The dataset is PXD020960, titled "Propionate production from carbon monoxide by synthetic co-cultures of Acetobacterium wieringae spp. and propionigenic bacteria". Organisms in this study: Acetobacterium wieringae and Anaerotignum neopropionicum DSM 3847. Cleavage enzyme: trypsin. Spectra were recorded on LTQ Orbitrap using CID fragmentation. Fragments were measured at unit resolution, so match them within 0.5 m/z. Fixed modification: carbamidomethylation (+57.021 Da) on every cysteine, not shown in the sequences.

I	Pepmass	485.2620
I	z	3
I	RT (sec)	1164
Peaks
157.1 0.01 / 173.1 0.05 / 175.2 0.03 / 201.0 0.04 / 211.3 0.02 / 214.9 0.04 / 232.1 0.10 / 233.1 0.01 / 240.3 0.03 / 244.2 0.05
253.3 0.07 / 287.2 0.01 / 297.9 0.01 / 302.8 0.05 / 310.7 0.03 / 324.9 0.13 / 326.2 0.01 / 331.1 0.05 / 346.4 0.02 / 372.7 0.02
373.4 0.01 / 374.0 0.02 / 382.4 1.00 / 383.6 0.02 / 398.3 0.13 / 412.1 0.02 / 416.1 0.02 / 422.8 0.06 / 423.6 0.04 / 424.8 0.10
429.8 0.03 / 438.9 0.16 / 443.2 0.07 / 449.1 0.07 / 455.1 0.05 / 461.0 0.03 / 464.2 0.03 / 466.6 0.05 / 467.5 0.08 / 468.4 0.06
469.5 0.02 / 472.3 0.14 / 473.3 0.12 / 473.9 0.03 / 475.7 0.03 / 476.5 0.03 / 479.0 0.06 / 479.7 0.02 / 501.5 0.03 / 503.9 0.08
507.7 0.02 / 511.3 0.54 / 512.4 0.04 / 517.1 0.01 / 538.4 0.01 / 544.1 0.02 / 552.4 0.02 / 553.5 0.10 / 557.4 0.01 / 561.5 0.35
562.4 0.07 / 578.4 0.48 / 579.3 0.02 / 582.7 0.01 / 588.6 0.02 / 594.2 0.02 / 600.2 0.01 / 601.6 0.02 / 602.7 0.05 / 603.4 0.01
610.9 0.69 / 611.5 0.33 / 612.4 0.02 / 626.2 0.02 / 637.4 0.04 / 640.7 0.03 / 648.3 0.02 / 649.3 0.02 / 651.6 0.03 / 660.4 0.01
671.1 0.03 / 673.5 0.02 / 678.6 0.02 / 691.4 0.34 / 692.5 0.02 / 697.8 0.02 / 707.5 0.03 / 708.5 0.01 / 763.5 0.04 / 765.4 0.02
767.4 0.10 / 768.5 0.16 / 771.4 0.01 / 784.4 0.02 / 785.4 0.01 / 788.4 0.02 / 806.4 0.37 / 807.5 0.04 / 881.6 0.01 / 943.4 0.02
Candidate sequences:
* RVAAIHDISCVGR, probability 99%
Mods: only the fixed ones | Elemental formula: C60H104N22O18S | Calculated mass: 1452.7620 Da | Error: +1.5 ppm | Bonds covered: 8 of 12 | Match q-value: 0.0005 | Measured neutral mass: 1452.764 Da
Explained peaks: [(175.2, "y1"), (232.1, "y2"), (324.9, "b6(2+)"), (331.1, "y3"), (382.4, "b7(2+)"), (398.3, "b4"), (438.9, "b8(2+)"), (472.3, "y8(2+)"), (511.3, "b5"), (512.4, "b5 M+1"), (553.5, "b10-18(2+)"), (578.4, "y5"), (579.3, "y5 M+1"), (611.5, "b11(2+)"), (648.3, "b6"), (691.4, "y6"), (692.5, "y6 M+1"), (763.5, "b7"), (806.4, "y7"), (807.5, "y7 M+1"), (943.4, "y8")]